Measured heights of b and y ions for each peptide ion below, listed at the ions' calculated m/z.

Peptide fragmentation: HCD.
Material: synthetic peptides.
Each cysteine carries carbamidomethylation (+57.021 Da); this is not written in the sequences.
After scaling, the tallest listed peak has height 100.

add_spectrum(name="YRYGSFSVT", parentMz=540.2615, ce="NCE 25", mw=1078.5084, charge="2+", ions=[(120.066, 46, "y1"), (219.134, 16, "y2"), (306.166, 2, "y3"), (320.172, 4, "b2"), (387.682, 2, "b6 2+"), (431.198, 19, "b7 2+"), (480.732, 10, "b8 2+"), (540.266, 5, "y5"), (627.289, 4, "b5"), (760.351, 2, "y7"), (774.357, 20, "b6"), (861.389, 100, "b7"), (960.457, 87, "b8")])

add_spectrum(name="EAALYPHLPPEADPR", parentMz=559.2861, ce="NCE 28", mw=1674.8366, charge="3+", ions=[(175.119, 5, "y1"), (201.087, 6, "b2"), (272.124, 4, "b3"), (272.172, 100, "y2"), (385.208, 2, "b4"), (391.196, 5, "y7 2+"), (391.695, 2, "b7 2+"), (458.236, 2, "y4"), (516.267, 7, "y9 2+"), (564.793, 20, "y10 2+"), (587.278, 2, "y5"), (646.325, 11, "y11 2+"), (684.331, 10, "y6"), (702.867, 4, "y12 2+"), (738.386, 7, "y13 2+"), (781.384, 37, "y7"), (782.383, 8, "b7"), (894.468, 6, "y8"), (895.467, 3, "b8"), (1031.527, 2, "y9")])

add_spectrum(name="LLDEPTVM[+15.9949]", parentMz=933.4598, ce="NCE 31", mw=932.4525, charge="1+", ions=[(166.053, 11, "y1"), (227.175, 5, "b2"), (265.122, 22, "y2"), (342.202, 11, "b3"), (366.169, 5, "y3"), (463.222, 100, "y4"), (471.245, 10, "b4"), (568.298, 2, "b5"), (592.265, 2, "y5"), (669.345, 3, "b6"), (768.414, 4, "b7")])

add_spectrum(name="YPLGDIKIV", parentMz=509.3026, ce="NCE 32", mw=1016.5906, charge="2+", ions=[(118.086, 10, "y1"), (231.170, 35, "y2"), (261.123, 42, "b2"), (359.265, 22, "y3"), (374.207, 10, "b3"), (394.221, 2, "b7 2+"), (427.771, 100, "y8 2+"), (431.229, 4, "b4"), (450.763, 8, "b8 2+"), (472.349, 17, "y4"), (546.256, 26, "b5"), (587.376, 5, "y5"), (644.398, 41, "y6"), (659.340, 30, "b6"), (757.482, 45, "y7"), (787.435, 43, "b7"), (854.535, 25, "y8"), (900.519, 7, "b8")])

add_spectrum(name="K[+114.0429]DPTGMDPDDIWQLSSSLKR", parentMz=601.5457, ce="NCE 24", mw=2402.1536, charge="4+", ions=[(175.119, 2, "y1"), (339.201, 2, "y6 2+"), (358.172, 11, "b2"), (372.671, 2, "b6 2+"), (395.743, 2, "y7 2+"), (430.184, 10, "b7 2+"), (455.225, 1, "b3"), (459.772, 2, "y8 2+"), (515.607, 66, "y13 3+"), (552.812, 10, "y9 2+"), (553.949, 14, "y14 3+"), (556.273, 10, "b4"), (590.362, 2, "y5"), (609.354, 4, "y10 2+"), (613.294, 34, "b5"), (666.867, 10, "y11 2+"), (677.394, 6, "y6"), (682.670, 3, "y18 3+"), (724.381, 12, "y12 2+"), (744.334, 14, "b6"), (772.907, 100, "y13 2+"), (790.478, 4, "y7"), (830.420, 30, "y14 2+"), (859.361, 25, "b7"), (895.941, 3, "y15 2+"), (918.537, 3, "y8"), (924.451, 9, "y16 2+"), (1104.616, 4, "y9"), (1186.468, 2, "b10")])

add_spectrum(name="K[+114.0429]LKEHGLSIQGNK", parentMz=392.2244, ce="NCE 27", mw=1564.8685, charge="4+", ions=[(147.113, 13, "y1"), (223.622, 3, "y4 2+"), (261.156, 7, "y2"), (318.177, 47, "y3"), (336.526, 4, "b8 3+"), (375.716, 5, "b5 2+"), (404.227, 21, "b6 2+"), (446.236, 26, "y4"), (460.769, 30, "b7 2+"), (484.324, 1, "b3"), (504.285, 100, "b8 2+"), (560.827, 13, "b9 2+"), (613.367, 1, "b4"), (750.426, 5, "b5"), (807.447, 3, "b6"), (920.531, 1, "b7"), (1007.563, 2, "b8")])

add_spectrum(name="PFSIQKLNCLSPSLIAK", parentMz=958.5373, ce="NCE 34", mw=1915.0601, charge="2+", ions=[(147.113, 29, "y1"), (218.150, 56, "y2"), (245.128, 58, "b2"), (331.234, 35, "y3"), (332.160, 100, "b3"), (444.318, 14, "y4"), (445.245, 21, "b4"), (531.350, 6, "y5"), (573.303, 29, "b5"), (628.403, 77, "y6"), (644.840, 15, "b11 2+"), (672.389, 6, "y12 2+"), (693.366, 4, "b12 2+"), (701.398, 21, "b6"), (715.435, 36, "y7"), (736.419, 5, "y13 2+"), (736.882, 13, "b13 2+"), (792.961, 6, "y14 2+"), (793.424, 6, "b14 2+"), (814.482, 23, "b7"), (828.519, 12, "y8"), (836.477, 7, "y15 2+"), (885.485, 8, "b16 2+"), (910.011, 7, "y16 2+"), (928.525, 9, "b8"), (988.550, 20, "y9"), (1088.556, 10, "b9"), (1102.593, 44, "y10"), (1201.640, 17, "b10"), (1215.677, 48, "y11"), (1288.672, 25, "b11"), (1343.771, 31, "y12"), (1471.830, 20, "y13"), (1584.914, 4, "y14"), (1671.946, 5, "y15")])

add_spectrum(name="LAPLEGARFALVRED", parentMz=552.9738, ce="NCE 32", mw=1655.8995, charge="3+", ions=[(185.128, 14, "b2"), (518.257, 2, "y4"), (538.796, 1, "y9 2+"), (567.307, 30, "y10 2+"), (631.341, 2, "y5"), (631.828, 96, "y11 2+"), (688.370, 74, "y12 2+"), (702.378, 2, "y6"), (736.896, 100, "y13 2+"), (772.415, 10, "y14 2+"), (849.446, 1, "y7")])

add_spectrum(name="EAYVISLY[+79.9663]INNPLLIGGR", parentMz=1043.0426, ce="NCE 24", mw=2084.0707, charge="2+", ions=[(175.119, 6, "y1"), (289.162, 100, "y3"), (364.150, 35, "b3"), (402.246, 40, "y4"), (463.219, 64, "b4"), (515.330, 7, "y5"), (576.303, 24, "b5"), (663.335, 8, "b6"), (725.467, 39, "y7"), (839.510, 11, "y8"), (953.553, 26, "y9"), (1019.449, 13, "b8"), (1066.637, 25, "y10"), (1309.666, 46, "y11"), (1422.750, 20, "y12"), (1509.782, 69, "y13"), (1622.867, 18, "y14")])

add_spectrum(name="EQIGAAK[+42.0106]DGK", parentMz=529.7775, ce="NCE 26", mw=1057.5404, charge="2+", ions=[(147.113, 1, "y1"), (204.134, 5, "y2"), (258.108, 30, "b2"), (319.161, 8, "y3"), (344.685, 2, "y7 2+"), (371.193, 4, "b3"), (401.227, 19, "y8 2+"), (428.214, 1, "b4"), (489.267, 14, "y4"), (560.304, 36, "y5"), (631.341, 15, "y6"), (688.362, 100, "y7"), (801.446, 50, "y8")])

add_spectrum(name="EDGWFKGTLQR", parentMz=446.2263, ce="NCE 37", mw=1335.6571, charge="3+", ions=[(175.119, 23, "y1"), (245.077, 2, "b2"), (303.178, 23, "y2"), (351.716, 13, "y6 2+"), (416.262, 22, "y3"), (425.251, 6, "y7 2+"), (517.309, 12, "y4"), (546.801, 2, "y9 2+"), (574.331, 100, "y5"), (702.426, 26, "y6"), (849.494, 15, "y7")])

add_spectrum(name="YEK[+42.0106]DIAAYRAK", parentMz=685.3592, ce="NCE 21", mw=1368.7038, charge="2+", ions=[(147.113, 10, "y1"), (218.150, 7, "y2"), (293.113, 16, "b2"), (374.251, 14, "y3"), (463.219, 35, "b3"), (537.314, 22, "y4"), (539.306, 100, "y9 2+"), (576.788, 7, "b9 2+"), (578.246, 44, "b4"), (603.828, 24, "y10 2+"), (608.352, 36, "y5"), (612.306, 12, "b10 2+"), (679.389, 86, "y6"), (691.330, 30, "b5"), (762.367, 15, "b6"), (792.473, 45, "y7"), (833.404, 10, "b7"), (907.500, 51, "y8"), (996.467, 6, "b8"), (1077.605, 31, "y9"), (1152.568, 10, "b9"), (1223.605, 11, "b10")])

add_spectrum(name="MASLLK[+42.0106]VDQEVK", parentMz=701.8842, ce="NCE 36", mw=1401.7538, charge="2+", ions=[(147.113, 23, "y1"), (203.085, 49, "b2"), (246.181, 21, "y2"), (290.117, 49, "b3"), (403.201, 8, "b4"), (444.245, 5, "y7 2+"), (500.787, 6, "y8 2+"), (503.282, 30, "y4"), (516.285, 2, "b5"), (618.309, 62, "y5"), (717.378, 71, "y6"), (887.483, 100, "y7"), (1000.567, 62, "y8"), (1113.651, 11, "y9"), (1200.683, 21, "y10"), (1271.721, 7, "y11")])

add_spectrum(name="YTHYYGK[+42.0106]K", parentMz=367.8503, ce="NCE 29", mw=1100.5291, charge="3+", ions=[(147.113, 7, "y1"), (201.592, 1, "b3 2+"), (317.218, 37, "y2"), (374.240, 100, "y3"), (402.177, 53, "b3"), (419.216, 76, "y6 2+"), (469.740, 61, "y7 2+"), (537.303, 67, "y4"), (565.241, 6, "b4"), (700.366, 99, "y5")])